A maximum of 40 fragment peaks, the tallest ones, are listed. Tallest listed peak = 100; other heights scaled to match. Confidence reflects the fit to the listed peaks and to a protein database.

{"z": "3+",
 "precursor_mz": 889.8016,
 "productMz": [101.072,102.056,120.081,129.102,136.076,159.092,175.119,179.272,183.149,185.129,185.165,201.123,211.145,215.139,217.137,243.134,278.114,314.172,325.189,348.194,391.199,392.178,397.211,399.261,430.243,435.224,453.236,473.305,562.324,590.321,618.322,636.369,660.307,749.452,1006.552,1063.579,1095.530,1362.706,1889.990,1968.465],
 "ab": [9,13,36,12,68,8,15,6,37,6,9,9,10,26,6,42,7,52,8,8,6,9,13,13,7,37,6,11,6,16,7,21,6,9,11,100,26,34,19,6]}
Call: IEAIYLDYNPIGEIGGEALYNVLK (0.90)
PTMs: none | Error: -0.5 ppm | Matched intensity: 73% | Bonds covered: 10 of 23 | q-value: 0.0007 | Organism: Trypanosoma brucei | Precursor neutral mass: 2666.383 Da
Annotation: 102.056 immonium E, 129.102 y1-18, 136.076 immonium Y, 183.149 internal PI-28, 185.129 internal AI, 211.145 internal PI, 215.139 a2, 243.134 b2, 278.114 internal YN, 314.172 b3, 325.189 internal NPI, 348.194 internal AIY, 391.199 internal LYN, 392.178 internal YLD, 397.211 internal PIGE, 473.305 y4, 562.324 a5, 590.321 b5, 636.369 y5, 749.452 y6, 1006.552 y9, 1063.579 y10, 1095.530 b9, 1362.706 b12

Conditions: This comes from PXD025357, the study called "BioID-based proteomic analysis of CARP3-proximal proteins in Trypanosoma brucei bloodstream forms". The biological material was derived from Trypanosoma brucei. Sample details: material: cells; time: bloodstream form. The proteins underwent trypsin digestion. Instrument = Q Exactive. Processing: isotope clusters collapsed and converted to charge 1; other peaks left as measured.